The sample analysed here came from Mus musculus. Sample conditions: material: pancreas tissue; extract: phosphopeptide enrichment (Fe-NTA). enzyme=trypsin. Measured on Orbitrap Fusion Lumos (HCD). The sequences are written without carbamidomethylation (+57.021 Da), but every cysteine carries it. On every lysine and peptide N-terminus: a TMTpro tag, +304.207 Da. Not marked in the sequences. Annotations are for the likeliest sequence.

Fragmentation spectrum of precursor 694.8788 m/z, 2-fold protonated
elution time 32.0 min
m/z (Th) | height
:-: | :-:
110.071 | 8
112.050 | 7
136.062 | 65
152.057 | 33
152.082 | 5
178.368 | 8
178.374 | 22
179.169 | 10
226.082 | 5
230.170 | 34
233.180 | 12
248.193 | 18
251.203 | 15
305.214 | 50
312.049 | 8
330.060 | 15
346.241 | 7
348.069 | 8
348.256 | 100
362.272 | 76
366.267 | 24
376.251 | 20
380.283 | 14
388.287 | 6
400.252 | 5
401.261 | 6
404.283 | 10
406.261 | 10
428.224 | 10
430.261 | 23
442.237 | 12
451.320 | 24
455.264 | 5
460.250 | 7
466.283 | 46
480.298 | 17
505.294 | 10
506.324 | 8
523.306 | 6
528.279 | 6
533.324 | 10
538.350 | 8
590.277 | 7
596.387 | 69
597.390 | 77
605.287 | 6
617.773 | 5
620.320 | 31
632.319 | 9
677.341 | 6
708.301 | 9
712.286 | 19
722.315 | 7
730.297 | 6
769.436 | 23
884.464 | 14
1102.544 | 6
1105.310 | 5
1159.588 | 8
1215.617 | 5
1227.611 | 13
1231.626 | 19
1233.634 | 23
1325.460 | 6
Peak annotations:
  305.214 whole tag
  348.256 a1
  376.251 b1
  451.320 y1
  505.294 b2
  538.350 y2
  620.320 b3
  677.341 b4
  769.436 y5
  884.464 y6
Likeliest peptide: AEDGSSSK
Chance of being right: 99%
Formula: C45[13C]14H99N11[15N]4O22
Mass error: -0.7 ppm
Cleavages seen: 6 of 7
Protein: Ribosome-binding protein 1 (Rrbp1, Q99PL5)
Taxon: Mus musculus
Measured neutral mass: 1387.743 Da